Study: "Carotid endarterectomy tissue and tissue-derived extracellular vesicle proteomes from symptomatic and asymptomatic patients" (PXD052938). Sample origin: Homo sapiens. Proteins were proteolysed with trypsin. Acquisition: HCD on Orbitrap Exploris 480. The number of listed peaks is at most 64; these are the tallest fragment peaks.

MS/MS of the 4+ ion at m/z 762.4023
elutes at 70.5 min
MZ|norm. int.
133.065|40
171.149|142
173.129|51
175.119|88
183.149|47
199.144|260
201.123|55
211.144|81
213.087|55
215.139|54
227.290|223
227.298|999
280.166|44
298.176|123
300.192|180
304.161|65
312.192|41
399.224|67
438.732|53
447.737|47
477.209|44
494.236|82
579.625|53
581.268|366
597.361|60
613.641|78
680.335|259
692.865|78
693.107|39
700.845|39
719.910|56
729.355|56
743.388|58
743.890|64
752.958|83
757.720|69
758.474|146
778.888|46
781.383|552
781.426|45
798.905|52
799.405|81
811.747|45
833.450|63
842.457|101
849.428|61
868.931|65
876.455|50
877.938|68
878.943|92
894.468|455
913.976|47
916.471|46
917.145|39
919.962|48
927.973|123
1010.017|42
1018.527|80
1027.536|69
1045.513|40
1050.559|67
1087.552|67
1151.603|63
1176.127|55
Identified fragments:
175.119,y1
304.161,y2
494.236,y3
581.268,y4
680.335,y5
781.383,y6
894.468,y7
447.737,y7++
1050.559,y9
1151.603,y10
916.471,y25+++
199.144,b2
300.192,b3
597.361,b6
842.457,b16++
1027.536,b20++
477.209,y3-NH3
876.455,y7-H2O
438.732,y7-H2O++
833.450,b16-H2O++
1018.527,b20-H2O++
171.149,a2
173.129,internal VT-CO
183.149,internal PL-CO
201.123,internal VT
211.144,internal PL
213.087,internal PD
215.139,internal LT
280.166,internal VTP-H2O
298.176,internal VTP
312.192,internal TPL
399.224,internal TPLS
Interpretation: VVTPLSPPTNLHLEANPDTGVLTVSW[Trp->Kynurenin]ER - strong, 90%
Modified residues: oxidation to kynurenine on W26
Chemical formula: C135H216N36O44
Calculated mass: 3045.5771 Da
Share of listed intensity explained: 55%
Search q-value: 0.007
Source protein: Fibronectin (FN1, P02751)
Residues: 1170-1197
Organism: Homo sapiens